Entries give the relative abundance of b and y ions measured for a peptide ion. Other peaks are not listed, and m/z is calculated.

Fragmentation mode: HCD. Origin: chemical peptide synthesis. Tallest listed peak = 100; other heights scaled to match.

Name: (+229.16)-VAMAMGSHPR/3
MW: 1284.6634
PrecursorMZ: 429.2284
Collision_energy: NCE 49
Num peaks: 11
175.119 24 y1
205.119 2 y3^2
272.172 31 y2
329.239 67 b1
400.276 100 b2
409.231 3 y3
496.263 3 y4
531.316 30 b3
553.284 10 y5
602.353 6 b4
684.325 2 y6

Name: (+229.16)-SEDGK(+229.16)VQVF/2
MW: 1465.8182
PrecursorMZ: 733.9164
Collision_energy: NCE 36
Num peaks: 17
166.086 2 y1
265.155 1 y2
317.202 7 b1
446.245 11 b2
488.279 20 b5^2
537.813 26 b6^2
561.272 55 b3
601.843 100 b7^2
618.293 4 b4
651.377 33 b8^2
849.540 2 y5
906.561 28 y6
975.551 4 b5
1021.588 5 y7
1074.620 2 b6
1150.631 3 y8
1202.678 1 b7

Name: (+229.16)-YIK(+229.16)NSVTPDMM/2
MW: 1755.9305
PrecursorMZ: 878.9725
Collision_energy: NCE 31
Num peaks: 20
150.058 3 y1
281.099 11 y2
393.234 13 b1
396.126 2 y3
493.179 32 y4
506.318 7 b2
532.829 23 b5^2
582.363 45 b6^2
594.226 10 y5
632.887 100 b7^2
681.413 1 b8^2
738.927 100 b9^2
804.447 15 b10^2
863.576 4 b3
977.618 3 b4
1064.651 5 b5
1163.719 9 b6
1251.627 1 y9
1264.767 12 b7
1364.712 1 y10

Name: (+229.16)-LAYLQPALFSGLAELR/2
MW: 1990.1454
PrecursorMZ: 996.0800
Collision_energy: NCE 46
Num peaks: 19
175.119 38 y1
288.203 31 y2
343.254 85 b1
414.291 100 b2
417.246 3 y3
488.283 6 y4
577.355 68 b3
601.367 2 y5
658.388 11 y6
690.439 23 b4
745.420 5 y7
818.497 23 b5
892.489 3 y8
986.587 4 b7
1005.573 2 y9
1076.610 1 y10
1173.663 9 y11
1301.721 1 y12
1414.805 1 y13

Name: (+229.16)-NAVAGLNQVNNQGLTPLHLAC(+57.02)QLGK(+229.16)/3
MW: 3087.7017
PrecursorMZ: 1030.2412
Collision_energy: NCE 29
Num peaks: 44
344.213 15 b1
376.276 27 y1
415.250 21 b2
433.297 28 y2
514.319 41 b3
546.381 21 y3
578.329 31 y8^2
585.356 33 b4
642.377 25 b5
674.440 14 y4
683.397 57 y10^2
733.921 17 y11^2
755.461 39 b6
790.463 7 y12^2
818.974 14 y13^2
834.471 34 y5
869.504 25 b7
905.508 77 y6
940.025 7 y15^2
997.046 13 y16^2
997.563 47 b8
1018.592 61 y7
1036.066 20 b18^2
1046.580 6 y17^2
1092.608 16 b19^2
1096.631 44 b9
1128.127 16 b20^2
1155.651 42 y8
1167.631 7 y19^2
1210.674 25 b10
1252.684 7 y21^2
1268.735 10 y9
1272.171 6 b22^2
1288.202 12 y22^2
1324.717 18 b11
1328.713 8 b23^2
1365.787 100 y10
1452.776 9 b12
1466.835 41 y11
1509.797 10 b13
1579.919 6 y12
1622.881 11 b14
1636.941 12 y13
1723.929 15 b15